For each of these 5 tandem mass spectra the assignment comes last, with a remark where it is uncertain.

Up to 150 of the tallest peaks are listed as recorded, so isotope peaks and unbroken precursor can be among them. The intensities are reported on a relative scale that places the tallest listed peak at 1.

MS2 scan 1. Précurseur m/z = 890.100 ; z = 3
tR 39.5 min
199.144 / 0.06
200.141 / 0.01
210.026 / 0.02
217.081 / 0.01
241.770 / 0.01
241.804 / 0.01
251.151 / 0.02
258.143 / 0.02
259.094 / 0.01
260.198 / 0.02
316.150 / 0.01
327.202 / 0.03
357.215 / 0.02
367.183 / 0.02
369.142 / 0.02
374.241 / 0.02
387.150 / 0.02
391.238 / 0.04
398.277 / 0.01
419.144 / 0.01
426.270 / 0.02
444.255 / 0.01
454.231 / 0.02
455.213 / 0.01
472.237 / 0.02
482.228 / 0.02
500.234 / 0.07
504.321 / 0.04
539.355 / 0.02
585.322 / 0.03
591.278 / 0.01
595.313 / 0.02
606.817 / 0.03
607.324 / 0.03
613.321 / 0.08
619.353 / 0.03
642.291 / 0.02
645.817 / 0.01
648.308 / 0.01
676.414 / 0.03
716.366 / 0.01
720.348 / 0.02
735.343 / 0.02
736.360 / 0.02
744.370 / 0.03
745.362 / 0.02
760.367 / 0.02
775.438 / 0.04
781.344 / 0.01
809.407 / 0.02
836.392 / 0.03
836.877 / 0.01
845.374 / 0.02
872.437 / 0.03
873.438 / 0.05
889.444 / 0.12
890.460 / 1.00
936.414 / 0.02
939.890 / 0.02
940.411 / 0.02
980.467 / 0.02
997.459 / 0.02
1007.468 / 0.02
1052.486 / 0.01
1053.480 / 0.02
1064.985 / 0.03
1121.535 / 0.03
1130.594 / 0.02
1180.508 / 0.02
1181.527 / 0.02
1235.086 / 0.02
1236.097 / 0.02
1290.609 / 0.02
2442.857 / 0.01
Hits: {"VVAGVLHLGNIDFEEAGSTSGGC(+57.02)NLK with an aluminium ion in place of three protons (+23.958 Da) (unlocalised)": "very likely"}
Labelled peaks:
ion	m/z
b_2	199.144
y_2	260.198
y_6-NH3²⁺	316.150
b_4	327.202
y_3-NH3	357.215
y_3	374.241
int EEAG	387.150
a_5	398.277
b_5	426.270
b_6	539.355
b_12²⁺	606.817
y_6	648.308
b_7	676.414
y_7	735.343
b_14-NH3²⁺	736.360
b_15²⁺	809.407
y_8	836.392
b_17²⁺	873.438
y_12	1180.508

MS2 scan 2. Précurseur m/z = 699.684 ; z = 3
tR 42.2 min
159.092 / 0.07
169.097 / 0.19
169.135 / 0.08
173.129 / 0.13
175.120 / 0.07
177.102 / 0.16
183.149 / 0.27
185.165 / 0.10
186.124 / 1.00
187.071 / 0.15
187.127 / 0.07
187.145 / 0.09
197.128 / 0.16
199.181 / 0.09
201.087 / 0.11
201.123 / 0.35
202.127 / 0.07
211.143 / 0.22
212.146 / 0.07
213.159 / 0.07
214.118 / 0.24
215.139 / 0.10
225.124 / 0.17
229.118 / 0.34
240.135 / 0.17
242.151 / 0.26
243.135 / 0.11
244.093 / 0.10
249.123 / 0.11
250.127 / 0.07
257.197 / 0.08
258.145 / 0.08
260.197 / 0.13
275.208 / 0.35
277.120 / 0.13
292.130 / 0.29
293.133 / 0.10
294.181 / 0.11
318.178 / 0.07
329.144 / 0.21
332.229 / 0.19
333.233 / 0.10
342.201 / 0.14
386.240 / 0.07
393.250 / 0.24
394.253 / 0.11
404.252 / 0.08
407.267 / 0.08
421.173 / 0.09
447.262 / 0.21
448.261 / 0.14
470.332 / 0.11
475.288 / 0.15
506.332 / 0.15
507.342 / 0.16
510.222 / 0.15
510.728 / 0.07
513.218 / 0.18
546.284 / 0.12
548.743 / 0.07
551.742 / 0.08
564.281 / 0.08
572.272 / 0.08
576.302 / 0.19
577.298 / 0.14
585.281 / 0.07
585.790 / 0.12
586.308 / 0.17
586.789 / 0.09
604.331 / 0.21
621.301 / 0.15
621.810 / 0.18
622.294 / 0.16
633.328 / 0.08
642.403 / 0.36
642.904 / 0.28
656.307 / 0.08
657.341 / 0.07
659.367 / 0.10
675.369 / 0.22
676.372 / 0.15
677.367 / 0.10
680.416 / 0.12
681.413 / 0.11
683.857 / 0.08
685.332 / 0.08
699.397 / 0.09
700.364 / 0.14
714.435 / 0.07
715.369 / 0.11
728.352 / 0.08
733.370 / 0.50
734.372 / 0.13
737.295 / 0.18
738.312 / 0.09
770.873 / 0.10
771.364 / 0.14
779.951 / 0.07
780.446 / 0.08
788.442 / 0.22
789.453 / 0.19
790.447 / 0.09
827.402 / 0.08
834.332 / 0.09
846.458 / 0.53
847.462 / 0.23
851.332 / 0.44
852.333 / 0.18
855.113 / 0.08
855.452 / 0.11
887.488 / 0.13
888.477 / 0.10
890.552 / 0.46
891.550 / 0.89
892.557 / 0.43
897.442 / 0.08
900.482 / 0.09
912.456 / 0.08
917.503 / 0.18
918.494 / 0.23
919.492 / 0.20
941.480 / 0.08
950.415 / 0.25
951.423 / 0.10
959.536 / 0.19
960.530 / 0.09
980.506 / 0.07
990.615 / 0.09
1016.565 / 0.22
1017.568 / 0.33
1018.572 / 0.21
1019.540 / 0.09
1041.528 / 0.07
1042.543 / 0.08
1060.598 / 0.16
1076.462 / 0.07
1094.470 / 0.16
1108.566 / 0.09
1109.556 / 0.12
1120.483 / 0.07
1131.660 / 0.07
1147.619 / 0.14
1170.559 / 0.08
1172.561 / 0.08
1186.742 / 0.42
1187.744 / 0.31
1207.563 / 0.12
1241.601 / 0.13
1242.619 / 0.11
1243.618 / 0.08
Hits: {"LQNELDNVSTLLEEAEKK, carrying an aluminium ion in place of three protons (+23.958 Da) at an undetermined site": "very likely"}
Labelled peaks:
ion	m/z
b_2-NH3	225.124
b_2	242.151
y_2-H2O	257.197
y_2	275.208
int DNV	329.144
y_3-H2O	386.240
y_3	404.252
y_4	475.288
y_5-H2O	586.308
y_5	604.331
y_6-H2O	715.369
y_6	733.370
y_6 iso1	734.372
b_6	737.295
b_7-NH3	834.332
y_7	846.458
y_7 iso1	847.462
b_7	851.332
b_7 iso1	852.333
b_8	950.415
b_8 iso1	951.423
y_8	959.536
y_9	1060.598
b_10-H2O	1120.483
y_10	1147.619

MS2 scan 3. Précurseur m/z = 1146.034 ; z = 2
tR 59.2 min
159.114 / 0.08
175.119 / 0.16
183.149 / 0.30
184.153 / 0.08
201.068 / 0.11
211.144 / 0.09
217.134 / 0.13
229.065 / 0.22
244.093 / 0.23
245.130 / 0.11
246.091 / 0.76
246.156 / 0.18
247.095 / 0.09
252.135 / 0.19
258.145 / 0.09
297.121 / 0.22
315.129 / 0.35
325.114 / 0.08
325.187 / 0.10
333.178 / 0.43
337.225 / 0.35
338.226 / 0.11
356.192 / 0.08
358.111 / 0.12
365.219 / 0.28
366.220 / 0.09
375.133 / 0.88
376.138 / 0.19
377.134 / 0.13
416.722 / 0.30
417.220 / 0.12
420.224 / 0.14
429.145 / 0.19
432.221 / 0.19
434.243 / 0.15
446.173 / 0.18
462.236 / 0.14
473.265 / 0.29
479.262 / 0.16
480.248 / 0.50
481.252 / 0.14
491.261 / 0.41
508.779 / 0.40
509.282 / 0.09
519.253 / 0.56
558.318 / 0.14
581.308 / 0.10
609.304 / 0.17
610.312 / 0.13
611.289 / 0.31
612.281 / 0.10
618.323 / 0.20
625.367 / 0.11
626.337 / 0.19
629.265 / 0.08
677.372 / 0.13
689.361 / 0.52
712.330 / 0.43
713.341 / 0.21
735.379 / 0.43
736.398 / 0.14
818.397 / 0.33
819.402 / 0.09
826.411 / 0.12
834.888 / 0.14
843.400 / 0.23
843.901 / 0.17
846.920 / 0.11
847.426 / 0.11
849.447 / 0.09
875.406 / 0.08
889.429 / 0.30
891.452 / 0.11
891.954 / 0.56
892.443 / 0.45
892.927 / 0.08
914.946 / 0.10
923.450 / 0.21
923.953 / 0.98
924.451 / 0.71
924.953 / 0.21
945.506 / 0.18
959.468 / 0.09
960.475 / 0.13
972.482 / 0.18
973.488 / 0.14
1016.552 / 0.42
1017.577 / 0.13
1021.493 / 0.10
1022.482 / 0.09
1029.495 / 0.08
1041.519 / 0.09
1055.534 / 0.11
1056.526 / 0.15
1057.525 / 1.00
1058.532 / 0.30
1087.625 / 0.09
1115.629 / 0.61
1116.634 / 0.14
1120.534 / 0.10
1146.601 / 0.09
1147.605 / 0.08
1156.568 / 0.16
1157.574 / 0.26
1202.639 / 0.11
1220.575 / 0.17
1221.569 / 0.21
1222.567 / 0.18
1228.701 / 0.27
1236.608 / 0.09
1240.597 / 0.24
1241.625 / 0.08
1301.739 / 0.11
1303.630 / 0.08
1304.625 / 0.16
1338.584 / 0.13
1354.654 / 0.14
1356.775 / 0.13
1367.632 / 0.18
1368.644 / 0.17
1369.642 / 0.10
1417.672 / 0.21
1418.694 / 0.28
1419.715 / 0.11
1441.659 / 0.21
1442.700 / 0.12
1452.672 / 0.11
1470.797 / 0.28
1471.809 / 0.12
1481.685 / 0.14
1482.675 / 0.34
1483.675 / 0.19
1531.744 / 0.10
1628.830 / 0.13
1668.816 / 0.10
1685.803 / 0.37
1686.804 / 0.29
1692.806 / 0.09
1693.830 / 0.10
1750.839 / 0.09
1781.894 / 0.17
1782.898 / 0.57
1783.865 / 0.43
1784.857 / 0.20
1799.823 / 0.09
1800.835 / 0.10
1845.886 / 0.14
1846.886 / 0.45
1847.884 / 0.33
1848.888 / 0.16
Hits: {"MNEAPGPINFTM(+15.99)FLTMFGEK": "near certain"}
Labelled peaks:
ion	m/z
b_2-NH3	229.065
b_2	246.091
b_2 iso1	247.095
int PGP	252.135
y_2-H2O	258.145
int NEA-H2O	297.121
int NEA	315.129
int PIN	325.187
y_3	333.178
b_3-NH3	358.111
int PGPI	365.219
int PGPI iso1	366.220
b_3	375.133
b_3 iso1	376.138
b_4-NH3	429.145
b_4	446.173
y_4-H2O	462.236
int PGPIN	479.262
y_4	480.248
y_4 iso1	481.252
y_5	611.289
y_6	712.330
y_16-CH4SO²⁺	891.452
y_16-NH3²⁺	914.946
y_16²⁺	923.450
y_8	972.482
y_8 iso1	973.488
y_10-CH4SO	1156.568
y_10	1220.575
y_10 iso1	1221.569
y_10 iso2	1222.567
y_11	1367.632
y_11 iso1	1368.644
y_11 iso2	1369.642
y_12	1481.685
y_16-CH4SO	1781.894
y_16	1845.886

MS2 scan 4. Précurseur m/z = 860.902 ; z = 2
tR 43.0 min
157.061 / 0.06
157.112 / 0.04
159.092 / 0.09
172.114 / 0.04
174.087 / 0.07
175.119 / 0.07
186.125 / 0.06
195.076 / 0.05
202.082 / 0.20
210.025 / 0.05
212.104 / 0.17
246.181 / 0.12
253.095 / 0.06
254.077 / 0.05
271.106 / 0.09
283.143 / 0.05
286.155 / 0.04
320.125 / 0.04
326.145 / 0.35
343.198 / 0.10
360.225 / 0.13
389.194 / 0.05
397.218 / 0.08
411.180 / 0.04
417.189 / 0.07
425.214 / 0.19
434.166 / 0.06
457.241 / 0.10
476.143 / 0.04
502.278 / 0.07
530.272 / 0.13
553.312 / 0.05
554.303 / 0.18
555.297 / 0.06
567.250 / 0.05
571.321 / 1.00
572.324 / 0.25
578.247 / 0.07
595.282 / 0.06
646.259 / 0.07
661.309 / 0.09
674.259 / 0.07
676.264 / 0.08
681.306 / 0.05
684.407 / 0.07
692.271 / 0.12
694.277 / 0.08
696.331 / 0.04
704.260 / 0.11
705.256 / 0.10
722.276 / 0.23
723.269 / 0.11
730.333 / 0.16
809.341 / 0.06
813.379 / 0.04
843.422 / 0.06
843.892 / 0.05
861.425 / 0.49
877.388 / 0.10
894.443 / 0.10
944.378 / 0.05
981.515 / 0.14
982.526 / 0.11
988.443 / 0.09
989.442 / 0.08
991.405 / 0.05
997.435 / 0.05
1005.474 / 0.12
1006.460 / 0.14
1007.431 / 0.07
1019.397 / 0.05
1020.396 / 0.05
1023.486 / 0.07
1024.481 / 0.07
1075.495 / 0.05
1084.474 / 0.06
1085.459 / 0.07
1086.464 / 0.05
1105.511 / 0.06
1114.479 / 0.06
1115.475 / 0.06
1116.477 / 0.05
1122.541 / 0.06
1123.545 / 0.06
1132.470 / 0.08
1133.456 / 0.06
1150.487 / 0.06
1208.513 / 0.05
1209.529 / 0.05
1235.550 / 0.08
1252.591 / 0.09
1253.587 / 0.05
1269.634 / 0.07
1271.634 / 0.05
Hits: {"NSSYFVEWIPNNVK with an aluminium ion in place of three protons (+23.958 Da) (unlocalised)": "very likely"}
Labelled peaks:
ion	m/z
immonium W	159.092
a_2	174.087
b_2	202.082
y_2	246.181
b_3-H2O	271.106
int PNN	326.145
y_3-NH3	343.198
y_3	360.225
int PNNV	425.214
b_4-H2O	434.166
y_4-NH3	457.241
y_5	571.321
y_5 iso1	572.324
y_6	684.407
y_8-H2O	1005.474
y_8-NH3	1006.460
b_8-H2O	1019.397
b_8-H2O iso1	1020.396
y_8	1023.486
y_8 iso1	1024.481
b_9-H2O	1132.470
b_9-NH3	1133.456
b_9	1150.487
y_10-NH3	1252.591
y_10-NH3 iso1	1253.587
y_10	1269.634

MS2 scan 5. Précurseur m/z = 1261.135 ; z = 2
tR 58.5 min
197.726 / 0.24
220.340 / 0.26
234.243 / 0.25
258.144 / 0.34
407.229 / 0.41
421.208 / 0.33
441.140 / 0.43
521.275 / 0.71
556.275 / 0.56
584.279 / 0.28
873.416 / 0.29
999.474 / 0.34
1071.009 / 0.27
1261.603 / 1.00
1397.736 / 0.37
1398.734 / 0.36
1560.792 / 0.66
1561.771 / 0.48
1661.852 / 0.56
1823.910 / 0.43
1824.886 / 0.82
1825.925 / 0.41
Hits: unknown

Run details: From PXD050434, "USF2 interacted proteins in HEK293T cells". The sample was sourced from Homo sapiens. Experimental condition: strain: HEK293T; material: cells; genotype: overexpression of GFP-USF2; treatment: GFP-Trap pull-down (bait GFP-USF2); extract: GFP-Trap eluate. The peptides result from digestion with trypsin. MS2 spectra: HCD, acquired on Orbitrap Exploris 240.